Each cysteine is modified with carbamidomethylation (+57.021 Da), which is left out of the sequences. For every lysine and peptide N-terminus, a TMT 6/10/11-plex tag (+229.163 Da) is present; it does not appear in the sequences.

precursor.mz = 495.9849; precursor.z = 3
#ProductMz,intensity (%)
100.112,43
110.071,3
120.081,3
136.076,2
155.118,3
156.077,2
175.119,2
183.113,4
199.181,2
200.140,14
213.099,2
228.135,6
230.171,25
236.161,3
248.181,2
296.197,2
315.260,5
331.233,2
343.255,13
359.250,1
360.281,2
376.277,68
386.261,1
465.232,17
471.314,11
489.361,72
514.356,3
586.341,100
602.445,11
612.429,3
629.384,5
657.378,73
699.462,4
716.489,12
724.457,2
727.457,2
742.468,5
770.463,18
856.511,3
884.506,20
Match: LQDAINILK
Probability correct: 99%
Molecular formula: C62[13C]8H122N14[15N]2O18 | Monoisotopic mass: 1484.9332 Da | Mass error: -0.2 ppm | Explained intensity: 82% | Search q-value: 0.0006 | Source protein: Leucine-rich PPR motif-containing protein, mitochondrial (LRPPRC, P42704) | Position in protein: 764-772 | Species: Homo sapiens | Residues whose order the peaks leave open: none
Peak assignments:
y1 376.277
y2 489.361
y3 602.445
y4 716.489
b1 343.255
b2 471.314
b3 586.341
b4 657.378
b5 770.463
b6 884.506
y1-NH3 359.250
y4-NH3 699.462
a1 315.260
a4 629.384
a5 742.468
a6 856.511
int(IN-CO) 200.140
int(IN) 228.135
tag ion 230.171

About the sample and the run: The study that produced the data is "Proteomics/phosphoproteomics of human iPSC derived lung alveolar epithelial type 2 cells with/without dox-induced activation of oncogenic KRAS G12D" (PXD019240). The biological source of the sample is Homo sapiens. Conditions of this sample: strain: iPSC line with NKX2-1 GFP and SFTPC tdTomato reporters; material: iPSC-derived alveolar epithelial type 2 cells; genotype: doxycycline-inducible KRAS G12D in AAVS1; extract: whole proteome; tmt mix: doxycycline vs vehicle. The protease here was trypsin. Data acquired on Q Exactive HF-X. Charge deconvolution was applied to those fragments whose charge was readable.